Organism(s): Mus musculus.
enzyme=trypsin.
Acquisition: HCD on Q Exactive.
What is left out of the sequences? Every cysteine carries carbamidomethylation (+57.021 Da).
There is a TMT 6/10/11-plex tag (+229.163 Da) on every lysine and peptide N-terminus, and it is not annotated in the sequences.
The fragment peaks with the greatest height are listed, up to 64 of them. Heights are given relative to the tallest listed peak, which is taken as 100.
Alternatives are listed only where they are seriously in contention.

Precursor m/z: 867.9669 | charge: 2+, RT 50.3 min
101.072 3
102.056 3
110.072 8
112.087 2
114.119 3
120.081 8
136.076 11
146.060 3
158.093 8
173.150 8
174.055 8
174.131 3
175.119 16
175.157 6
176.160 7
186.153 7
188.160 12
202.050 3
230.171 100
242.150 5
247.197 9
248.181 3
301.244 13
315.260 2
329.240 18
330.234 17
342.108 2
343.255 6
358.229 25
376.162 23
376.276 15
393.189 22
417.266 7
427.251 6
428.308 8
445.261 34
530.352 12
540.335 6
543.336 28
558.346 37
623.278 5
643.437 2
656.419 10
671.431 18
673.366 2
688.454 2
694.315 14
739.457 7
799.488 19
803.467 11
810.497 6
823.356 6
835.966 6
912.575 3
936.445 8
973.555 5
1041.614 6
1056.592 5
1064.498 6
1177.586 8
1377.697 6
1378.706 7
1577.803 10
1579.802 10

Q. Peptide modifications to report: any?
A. Yes (dioxidation on W11).

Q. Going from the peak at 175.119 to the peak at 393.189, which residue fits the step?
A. That is a gap of 218.070, so it matches tryptophan (W) with dioxidation (residue mass 218.069).

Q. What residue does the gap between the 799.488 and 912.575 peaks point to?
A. The spacing comes out at 113.087. That corresponds to leucine or isoleucine (L/I), residue mass 113.084.

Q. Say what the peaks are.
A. 175.119 -> y1 | 393.189 -> y2 | 623.278 -> y4 | 694.315 -> y5 | 823.356 -> y6 | 936.445 -> y7 | 1064.498 -> y8 | 1177.586 -> y9 | 1377.697 -> y11 | 358.229 -> b1 | 445.261 -> b2 | 558.346 -> b3 | 671.431 -> b4 | 799.488 -> b5 | 912.575 -> b6 | 1041.614 -> b7 | 158.093 -> y1-NH3 | 376.162 -> y2-NH3 | 427.251 -> b2-H2O | 540.335 -> b3-H2O | 330.234 -> a1 | 417.266 -> a2 | 530.352 -> a3 | 643.437 -> a4 | 242.150 -> internal-IQ | 101.072 -> Q immonium | 102.056 -> E immonium | 112.087 -> R-NH3 immonium | 230.171 -> whole tag | 1378.706 -> y11 isotope

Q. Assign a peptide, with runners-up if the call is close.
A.
1) QSLIQLEATEW[+31.9898]R, probability 0.90